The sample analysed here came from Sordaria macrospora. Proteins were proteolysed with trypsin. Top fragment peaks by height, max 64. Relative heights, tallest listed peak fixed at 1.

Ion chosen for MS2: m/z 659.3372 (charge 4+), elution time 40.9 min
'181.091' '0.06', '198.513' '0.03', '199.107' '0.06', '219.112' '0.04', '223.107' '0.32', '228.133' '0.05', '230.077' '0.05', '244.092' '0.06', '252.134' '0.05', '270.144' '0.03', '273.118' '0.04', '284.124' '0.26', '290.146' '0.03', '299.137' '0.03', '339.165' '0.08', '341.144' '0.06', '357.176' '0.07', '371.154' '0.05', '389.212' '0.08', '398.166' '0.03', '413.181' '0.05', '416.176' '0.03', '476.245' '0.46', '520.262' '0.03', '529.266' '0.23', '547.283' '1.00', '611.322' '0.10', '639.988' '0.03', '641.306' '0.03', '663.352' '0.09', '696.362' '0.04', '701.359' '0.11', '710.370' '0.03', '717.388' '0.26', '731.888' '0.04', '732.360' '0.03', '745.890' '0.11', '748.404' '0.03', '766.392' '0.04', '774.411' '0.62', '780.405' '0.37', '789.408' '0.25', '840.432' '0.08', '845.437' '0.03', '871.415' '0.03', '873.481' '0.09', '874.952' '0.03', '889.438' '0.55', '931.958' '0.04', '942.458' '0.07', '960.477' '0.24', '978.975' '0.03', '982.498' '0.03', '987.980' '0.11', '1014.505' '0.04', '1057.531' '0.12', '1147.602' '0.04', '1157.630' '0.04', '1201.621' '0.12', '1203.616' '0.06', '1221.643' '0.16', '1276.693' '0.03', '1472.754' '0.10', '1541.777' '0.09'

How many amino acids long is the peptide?
Peptide length = 26 residues.

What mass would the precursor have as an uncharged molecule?
It is 2633.320 Da, since (m/z − 1.00728) × 4 gives that value.

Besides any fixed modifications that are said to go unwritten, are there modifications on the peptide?
Yes, the peptide has oxidation on M9.

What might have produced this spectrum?
IGINHQKPM(+15.99)SVPTASPADGGLASVDR [0.99]

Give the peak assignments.
199.107 internal PT, 228.133 internal IN, 230.077 internal DGG, 244.092 internal ADG, 252.134 internal PTA-H2O, 270.144 internal PTA, 273.118 y2-NH3, 284.124 internal PAD, 290.146 y2, 341.144 internal PADG, 357.176 internal PTAS, 371.154 internal SPAD, 389.212 y3, 398.166 internal PADGG, 476.245 y4, 520.262 y11-H2O^2, 529.266 y11^2, 547.283 y5, 611.322 b11^2, 639.988 b19^3, 663.352 b6, 701.359 b13-H2O^2, 710.370 b13^2, 717.388 y7, 745.890 b14^2, 774.411 y8, 780.405 b15-H2O^2, 789.408 b15^2, 871.415 y9-H2O, 889.438 y9, 942.458 y10-H2O, 960.477 y10, 978.975 b20-H2O^2, 987.980 b20^2, 1057.531 y11, 1203.616 b11-H2O, 1221.643 b11, 1472.754 b14-H2O

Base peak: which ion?
The annotation at m/z 547.283 is y5, which stands for the last 5 residues (ASVDR), charge 1+.

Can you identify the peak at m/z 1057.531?
m/z 1057.531 is assigned as y11, that is, the last 11 residues (PADGGLASVDR), charge 1+.

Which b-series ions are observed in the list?
b6, b11, b13, b14, b15, b19 and b20.

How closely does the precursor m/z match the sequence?
From the calculated m/z, 659.3381, an error of -1.3 ppm follows.